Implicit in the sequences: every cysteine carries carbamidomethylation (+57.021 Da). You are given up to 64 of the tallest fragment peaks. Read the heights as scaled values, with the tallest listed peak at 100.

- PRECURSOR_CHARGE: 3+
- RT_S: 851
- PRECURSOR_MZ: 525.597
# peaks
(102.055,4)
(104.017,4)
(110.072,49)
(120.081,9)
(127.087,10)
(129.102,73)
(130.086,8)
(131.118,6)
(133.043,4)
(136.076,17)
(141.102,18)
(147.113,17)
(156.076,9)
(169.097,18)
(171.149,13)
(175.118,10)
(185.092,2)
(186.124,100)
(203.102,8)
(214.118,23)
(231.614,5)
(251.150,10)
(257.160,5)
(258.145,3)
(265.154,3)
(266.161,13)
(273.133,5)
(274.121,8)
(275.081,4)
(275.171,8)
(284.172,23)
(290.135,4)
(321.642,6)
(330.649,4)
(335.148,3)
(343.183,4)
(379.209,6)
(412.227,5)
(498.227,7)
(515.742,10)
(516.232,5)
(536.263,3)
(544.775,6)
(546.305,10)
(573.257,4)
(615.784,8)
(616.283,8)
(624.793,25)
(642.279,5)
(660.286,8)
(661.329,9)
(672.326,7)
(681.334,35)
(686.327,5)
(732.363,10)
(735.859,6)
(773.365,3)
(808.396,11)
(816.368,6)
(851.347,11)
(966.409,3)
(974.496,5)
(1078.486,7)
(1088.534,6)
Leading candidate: NVICNNKADYVHK
ID confidence: 0.99
Alternatives: none close
Monoisotopic mass: 1573.7671 Da; Share of listed intensity explained: 62%; Observed mass: 1573.769 Da
Peak assignments: 110.072: immonium H | 129.102: y1-H2O | 130.086: y1-NH3 | 133.043: immonium C(cam) | 136.076: immonium Y | 147.113: y1 | 186.124: a2 | 214.118: b2 | 266.161: y2-H2O | 274.121: internal IC | 275.081: internal CN | 284.172: y2 | 536.263: y9-NH3^2+ | 544.775: y9^2+ | 546.305: y4 | 615.784: y10-H2O^2+ | 616.283: y10-NH3^2+ | 624.793: y10^2+ | 661.329: y5 | 672.326: y11-H2O^2+ | 681.334: y11^2+ | 732.363: y6 | 974.496: y8

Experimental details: Sample origin: Homo sapiens. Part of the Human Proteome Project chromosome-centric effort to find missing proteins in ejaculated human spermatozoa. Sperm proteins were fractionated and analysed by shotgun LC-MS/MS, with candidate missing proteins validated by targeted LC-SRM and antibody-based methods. Sample details: material: ejaculated spermatozoa. Proteins were cut into peptides with trypsin. For these spectra the fragmentation method was HCD.